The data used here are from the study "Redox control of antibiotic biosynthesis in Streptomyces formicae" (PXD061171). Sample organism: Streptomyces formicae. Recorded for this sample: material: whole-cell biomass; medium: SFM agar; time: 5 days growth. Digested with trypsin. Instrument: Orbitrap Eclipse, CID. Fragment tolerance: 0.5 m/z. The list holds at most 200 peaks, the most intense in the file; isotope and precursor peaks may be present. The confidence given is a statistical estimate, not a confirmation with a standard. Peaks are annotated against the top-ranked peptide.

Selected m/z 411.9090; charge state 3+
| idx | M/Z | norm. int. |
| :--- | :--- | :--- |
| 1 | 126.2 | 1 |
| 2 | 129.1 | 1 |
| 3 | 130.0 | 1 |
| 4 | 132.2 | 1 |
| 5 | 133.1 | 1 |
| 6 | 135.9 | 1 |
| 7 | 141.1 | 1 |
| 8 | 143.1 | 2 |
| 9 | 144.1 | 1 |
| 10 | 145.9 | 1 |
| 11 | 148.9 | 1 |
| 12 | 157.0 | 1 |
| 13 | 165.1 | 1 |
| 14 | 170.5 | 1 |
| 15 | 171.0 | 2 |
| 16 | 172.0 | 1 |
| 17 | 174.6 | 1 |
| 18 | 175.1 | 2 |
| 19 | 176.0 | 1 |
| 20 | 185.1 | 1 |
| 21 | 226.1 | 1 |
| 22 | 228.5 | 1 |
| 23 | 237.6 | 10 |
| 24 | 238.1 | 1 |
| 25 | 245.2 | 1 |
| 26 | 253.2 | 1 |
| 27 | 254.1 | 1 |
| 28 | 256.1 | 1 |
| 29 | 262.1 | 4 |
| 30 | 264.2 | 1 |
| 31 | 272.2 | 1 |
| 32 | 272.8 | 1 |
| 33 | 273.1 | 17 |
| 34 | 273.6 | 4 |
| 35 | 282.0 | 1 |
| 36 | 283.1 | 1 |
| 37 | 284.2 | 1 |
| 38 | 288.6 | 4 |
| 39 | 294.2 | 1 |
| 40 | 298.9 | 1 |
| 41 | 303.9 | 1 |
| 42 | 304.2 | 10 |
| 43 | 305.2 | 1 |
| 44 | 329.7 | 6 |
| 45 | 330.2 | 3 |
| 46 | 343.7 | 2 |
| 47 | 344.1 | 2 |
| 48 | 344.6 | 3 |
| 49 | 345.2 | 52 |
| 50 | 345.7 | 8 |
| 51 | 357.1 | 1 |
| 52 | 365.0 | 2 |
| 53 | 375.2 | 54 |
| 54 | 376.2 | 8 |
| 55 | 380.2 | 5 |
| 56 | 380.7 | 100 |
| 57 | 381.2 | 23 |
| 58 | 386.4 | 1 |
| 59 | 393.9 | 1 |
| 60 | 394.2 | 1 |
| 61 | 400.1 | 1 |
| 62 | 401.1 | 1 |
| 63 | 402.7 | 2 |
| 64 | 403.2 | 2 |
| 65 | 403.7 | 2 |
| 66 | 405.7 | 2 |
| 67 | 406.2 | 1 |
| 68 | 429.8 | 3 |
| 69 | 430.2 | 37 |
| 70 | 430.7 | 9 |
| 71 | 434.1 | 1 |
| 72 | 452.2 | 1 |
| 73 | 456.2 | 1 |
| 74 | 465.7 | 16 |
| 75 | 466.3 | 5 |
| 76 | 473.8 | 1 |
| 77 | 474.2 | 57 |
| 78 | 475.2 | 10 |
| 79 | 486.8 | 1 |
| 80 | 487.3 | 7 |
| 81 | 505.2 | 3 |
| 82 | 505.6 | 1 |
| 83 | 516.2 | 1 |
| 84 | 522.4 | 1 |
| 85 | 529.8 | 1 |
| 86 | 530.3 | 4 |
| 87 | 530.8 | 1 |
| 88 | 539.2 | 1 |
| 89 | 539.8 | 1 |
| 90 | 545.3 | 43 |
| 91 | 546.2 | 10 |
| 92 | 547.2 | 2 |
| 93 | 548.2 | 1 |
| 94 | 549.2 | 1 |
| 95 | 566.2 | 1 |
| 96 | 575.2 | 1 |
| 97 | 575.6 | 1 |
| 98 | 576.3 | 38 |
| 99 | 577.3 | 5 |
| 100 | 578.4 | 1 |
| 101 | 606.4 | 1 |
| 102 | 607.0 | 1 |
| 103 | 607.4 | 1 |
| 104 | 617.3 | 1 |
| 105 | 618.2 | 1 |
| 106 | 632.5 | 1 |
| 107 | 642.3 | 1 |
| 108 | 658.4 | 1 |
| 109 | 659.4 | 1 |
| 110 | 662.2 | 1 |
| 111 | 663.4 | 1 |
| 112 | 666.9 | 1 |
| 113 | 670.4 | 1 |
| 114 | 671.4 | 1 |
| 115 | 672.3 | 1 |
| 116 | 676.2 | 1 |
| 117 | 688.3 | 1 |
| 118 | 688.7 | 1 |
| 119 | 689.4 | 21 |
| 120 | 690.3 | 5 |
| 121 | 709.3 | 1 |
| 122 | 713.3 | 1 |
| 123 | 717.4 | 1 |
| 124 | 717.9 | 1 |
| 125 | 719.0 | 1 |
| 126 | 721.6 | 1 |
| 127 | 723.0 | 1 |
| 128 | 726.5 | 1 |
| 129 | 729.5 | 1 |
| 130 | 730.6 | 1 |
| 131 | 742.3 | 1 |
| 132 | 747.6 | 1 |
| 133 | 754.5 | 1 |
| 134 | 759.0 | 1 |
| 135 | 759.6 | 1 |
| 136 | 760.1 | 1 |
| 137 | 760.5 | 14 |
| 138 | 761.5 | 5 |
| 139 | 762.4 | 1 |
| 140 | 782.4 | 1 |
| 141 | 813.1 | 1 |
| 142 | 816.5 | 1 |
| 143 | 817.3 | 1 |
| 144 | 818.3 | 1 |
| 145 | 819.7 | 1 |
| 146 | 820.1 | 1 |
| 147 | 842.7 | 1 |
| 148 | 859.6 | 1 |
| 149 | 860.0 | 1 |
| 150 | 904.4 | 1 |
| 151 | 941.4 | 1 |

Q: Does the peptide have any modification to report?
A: Yes. What should be reported: a TMTpro tag on the N-terminus.

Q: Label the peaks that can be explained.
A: [(304.2, "y2"), (375.2, "y3"), (474.2, "y4"), (237.6, "y4^2"), (545.3, "y5"), (273.1, "y5^2"), (329.7, "y6^2"), (429.8, "y8^2"), (505.2, "b2"), (576.3, "b3"), (689.4, "b4"), (345.2, "b4^2"), (760.5, "b5"), (380.7, "b5^2"), (430.7, "b6^2"), (465.7, "b7^2"), (530.3, "b8^2"), (487.3, "b2-H2O"), (475.2, "y4 isotope"), (546.2, "y5 isotope"), (577.3, "b3 isotope"), (690.3, "b4 isotope"), (761.5, "b5 isotope")]

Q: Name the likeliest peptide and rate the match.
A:
- (tmtpro)-AEALAVAER | near certain

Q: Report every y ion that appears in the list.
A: y2, y3, y4, y5, y6 and y8.

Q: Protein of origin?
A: Putative Zinc-containing dehydrogenase (KY5_6962, A0A291QJI8), residues 313 to 321.

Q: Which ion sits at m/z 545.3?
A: Assignment for m/z 545.3: y5, i.e. the last 5 residues (AVAER), charge 1+.